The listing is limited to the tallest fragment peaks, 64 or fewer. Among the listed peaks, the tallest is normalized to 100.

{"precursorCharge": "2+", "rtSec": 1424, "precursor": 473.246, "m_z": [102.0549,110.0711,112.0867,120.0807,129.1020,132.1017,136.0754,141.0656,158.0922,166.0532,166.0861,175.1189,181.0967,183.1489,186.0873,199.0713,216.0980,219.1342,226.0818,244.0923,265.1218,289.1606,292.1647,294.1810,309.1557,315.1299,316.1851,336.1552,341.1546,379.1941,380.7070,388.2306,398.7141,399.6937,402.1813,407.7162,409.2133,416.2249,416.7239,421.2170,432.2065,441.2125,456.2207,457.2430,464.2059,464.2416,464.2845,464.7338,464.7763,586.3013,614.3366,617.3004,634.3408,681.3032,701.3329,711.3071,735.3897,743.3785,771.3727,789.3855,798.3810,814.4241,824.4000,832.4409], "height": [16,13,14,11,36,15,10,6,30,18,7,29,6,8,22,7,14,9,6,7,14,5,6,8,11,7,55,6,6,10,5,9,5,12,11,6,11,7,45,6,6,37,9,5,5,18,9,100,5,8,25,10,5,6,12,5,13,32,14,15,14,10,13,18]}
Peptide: NAESRVNR (99%)
Matched intensity: 44% | Cleavages seen: 6 of 7 | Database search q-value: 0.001 | Taxon: Homo sapiens | Neutral mass: 944.477 Da | Order not fixed by the main ion series: S4-R5
Fragment annotation: y1 = 175.1189, y2 = 289.1606, y3 = 388.2306, y5++ = 316.1851, y6++ = 380.7070, y7++ = 416.2249, b2 = 186.0873, b3 = 315.1299, b7 = 771.3727, y5-NH3 = 614.3366, y6-NH3 = 743.3785, y7-NH3 = 814.4241, y7-NH3++ = 407.7162, a2 = 158.0922, precursor-H2O++ = 464.2416, precursor-NH3++ = 464.7338, imm. E = 102.0549, imm. R-NH3 = 112.0867

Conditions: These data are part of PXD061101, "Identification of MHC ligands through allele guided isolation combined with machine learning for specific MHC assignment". Origin (species): Homo sapiens. Recorded for this sample: strain: LP-1; material: cell line MHC class I immunopeptides; extract: 35% acetonitrile C18 elution. There was no protease digestion in this experiment. For these measurements the instrument was Q Exactive and fragmentation was done by HCD.